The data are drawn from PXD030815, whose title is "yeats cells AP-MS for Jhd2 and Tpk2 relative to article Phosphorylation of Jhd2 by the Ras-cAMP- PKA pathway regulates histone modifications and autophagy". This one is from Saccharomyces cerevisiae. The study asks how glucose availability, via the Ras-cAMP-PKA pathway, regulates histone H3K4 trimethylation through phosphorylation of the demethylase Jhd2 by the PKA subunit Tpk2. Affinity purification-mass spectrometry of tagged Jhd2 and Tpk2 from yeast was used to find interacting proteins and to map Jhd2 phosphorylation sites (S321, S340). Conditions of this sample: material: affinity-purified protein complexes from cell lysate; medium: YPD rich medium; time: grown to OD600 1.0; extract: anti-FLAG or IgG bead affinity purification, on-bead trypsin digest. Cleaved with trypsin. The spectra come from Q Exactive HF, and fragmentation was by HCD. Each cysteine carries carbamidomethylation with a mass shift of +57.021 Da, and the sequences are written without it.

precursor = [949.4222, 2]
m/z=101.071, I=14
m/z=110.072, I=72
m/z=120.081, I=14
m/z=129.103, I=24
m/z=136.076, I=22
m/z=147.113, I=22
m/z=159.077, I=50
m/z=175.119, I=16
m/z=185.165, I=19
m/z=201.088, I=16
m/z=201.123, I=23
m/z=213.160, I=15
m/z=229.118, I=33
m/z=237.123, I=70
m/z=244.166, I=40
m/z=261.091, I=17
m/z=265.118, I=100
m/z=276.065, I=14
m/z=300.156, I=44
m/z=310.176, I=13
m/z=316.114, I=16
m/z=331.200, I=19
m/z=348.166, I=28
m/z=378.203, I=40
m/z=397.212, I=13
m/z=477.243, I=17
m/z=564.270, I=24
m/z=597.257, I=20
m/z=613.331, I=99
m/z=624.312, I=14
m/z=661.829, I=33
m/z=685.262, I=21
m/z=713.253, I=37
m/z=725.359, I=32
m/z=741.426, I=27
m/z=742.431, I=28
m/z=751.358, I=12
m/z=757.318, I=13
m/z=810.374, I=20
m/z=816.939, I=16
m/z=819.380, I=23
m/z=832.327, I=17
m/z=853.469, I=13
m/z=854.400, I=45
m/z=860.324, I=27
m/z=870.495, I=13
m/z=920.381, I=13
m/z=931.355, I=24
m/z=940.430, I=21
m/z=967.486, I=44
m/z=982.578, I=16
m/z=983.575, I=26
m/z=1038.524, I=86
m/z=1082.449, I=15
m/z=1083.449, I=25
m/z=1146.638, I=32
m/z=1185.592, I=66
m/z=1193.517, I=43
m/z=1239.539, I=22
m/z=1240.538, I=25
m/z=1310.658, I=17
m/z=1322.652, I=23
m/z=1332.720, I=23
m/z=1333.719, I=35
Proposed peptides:
1. MEEGEHFAIETFGSTGR 0.99
Modifications: none | Elemental formula: C81H120N22O29S | Intensity explained: 36% | Backbone bonds with an ion: 10 of 16 | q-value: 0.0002 | Protein: Methionine aminopeptidase 2 (MAP2, P38174) | Location: 298-314 | Protein's organism: Saccharomyces cerevisiae
Ion assignments:
175.119  y1
477.243  y5
624.312  y6
725.359  y7
854.400  y8
967.486  y9
1038.524  y10
1185.592  y11
1322.652  y12
661.829  y12(2+)
819.380  y15(2+)
261.091  b2
713.253  b6
860.324  b7
931.355  b8
810.374  y15-H2O(2+)
685.262  a6
832.327  a7
316.114  EEG internal
110.072  immonium H
120.081  immonium F